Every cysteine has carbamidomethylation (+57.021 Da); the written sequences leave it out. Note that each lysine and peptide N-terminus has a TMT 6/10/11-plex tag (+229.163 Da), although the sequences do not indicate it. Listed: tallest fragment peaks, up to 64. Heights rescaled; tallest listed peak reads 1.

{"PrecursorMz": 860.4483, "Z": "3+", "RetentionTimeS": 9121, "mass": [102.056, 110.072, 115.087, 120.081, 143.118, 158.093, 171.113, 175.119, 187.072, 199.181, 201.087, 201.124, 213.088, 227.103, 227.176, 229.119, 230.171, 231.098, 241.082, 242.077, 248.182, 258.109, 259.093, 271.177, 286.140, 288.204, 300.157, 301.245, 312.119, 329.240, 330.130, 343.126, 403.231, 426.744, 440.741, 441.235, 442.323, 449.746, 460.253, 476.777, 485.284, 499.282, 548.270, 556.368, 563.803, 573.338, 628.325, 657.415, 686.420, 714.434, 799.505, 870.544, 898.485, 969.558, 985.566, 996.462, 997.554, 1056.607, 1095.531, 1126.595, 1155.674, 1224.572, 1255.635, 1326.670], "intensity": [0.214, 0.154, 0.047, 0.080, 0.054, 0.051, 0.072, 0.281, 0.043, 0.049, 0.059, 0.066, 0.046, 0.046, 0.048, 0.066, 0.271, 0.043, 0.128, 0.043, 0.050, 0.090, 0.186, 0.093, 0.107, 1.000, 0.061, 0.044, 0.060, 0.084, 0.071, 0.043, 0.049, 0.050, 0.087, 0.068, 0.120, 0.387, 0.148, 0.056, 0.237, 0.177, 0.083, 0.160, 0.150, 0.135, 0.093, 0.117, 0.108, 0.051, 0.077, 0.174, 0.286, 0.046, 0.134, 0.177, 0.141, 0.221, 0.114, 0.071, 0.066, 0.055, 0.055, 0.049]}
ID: VLNTGS(ph)DVEEAVADALLLGDIR [firm, 98%]
Modified residues: phosphorylation on S6 | Chemical formula: C105[13C]4H185N27[15N]O41P | Theoretical neutral mass: 2578.3094 Da | Precursor mass error: +5.3 ppm | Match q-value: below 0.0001 | Protein's organism: Mus musculus | Neutral mass: 2578.323 Da
Fragment matches: 102.056: imm(E), 143.118: internal AV-CO, 158.093: y(1)-NH3, 171.113: internal AV, 175.119: y(1), 187.072: internal AD, 199.181: internal LL-CO, 201.087: internal EA, 201.124: internal VE-CO, 227.176: internal LL, 229.119: internal VE, 230.171: tag ion, 231.098: internal EE-CO, 241.082: internal EE-H2O, 258.109: internal ADA, 259.093: internal EE, 271.177: y(2)-NH3, 286.140: internal VAD, 288.204: y(2), 300.157: internal EAV, 301.245: a(1), 312.119: internal EEA-H2O, 329.240: b(1), 330.130: internal EEA, 403.231: y(3), 442.323: b(2), 460.253: y(4), 556.368: b(3), 573.338: y(5), 657.415: b(4), 686.420: y(6), 714.434: b(5), 799.505: y(7), 870.544: y(8), 898.485: b(7)-H3PO4, 985.566: y(9), 996.462: b(7), 997.554: b(8)-H3PO4, 1056.607: y(10), 1095.531: b(8), 1126.595: b(9)-H3PO4, 1155.674: y(11), 1224.572: b(9), 1255.635: b(10)-H3PO4, 1326.670: b(11)-H3PO4

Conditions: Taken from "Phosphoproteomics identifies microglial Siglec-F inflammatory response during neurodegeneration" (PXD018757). Biological source: Mus musculus. The sample: method: TMT labelled, phosphopeptide enrichment, LC-MS/MS. Protease used: trypsin. Fragmentation type: HCD.